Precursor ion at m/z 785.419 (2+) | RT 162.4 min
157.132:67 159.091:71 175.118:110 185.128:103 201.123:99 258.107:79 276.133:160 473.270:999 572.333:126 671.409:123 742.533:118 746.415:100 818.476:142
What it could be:
1. LAFQEYFVVPTGAK (0.90)
Molecular formula: C76H112N16O20 | Calculated monoisotopic mass: 1568.8239 Da | Matched intensity: 83% | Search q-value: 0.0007 | Precursor neutral mass: 1568.823 Da
Matched peaks: y5 473.270 | int(FQ) 276.133 | y8 818.476 | y6 572.333 | y7 671.409 | b2 185.128 | y2-NH3 201.123 | int(QE) 258.107 | a2 157.132

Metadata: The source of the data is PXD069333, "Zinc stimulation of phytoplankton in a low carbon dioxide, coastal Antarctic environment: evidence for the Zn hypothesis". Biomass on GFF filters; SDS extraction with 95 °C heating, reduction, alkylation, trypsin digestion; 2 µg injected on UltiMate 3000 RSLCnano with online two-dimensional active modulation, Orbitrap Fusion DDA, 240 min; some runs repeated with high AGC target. Conditions of this sample: organism: marine phytoplankton community (marine metagenome); material: seawater particulate biomass on GFF filter; setting: coastal Antarctic surface ocean, shipboard incubation. Enzyme: trypsin. The spectra were recorded on Orbitrap Fusion.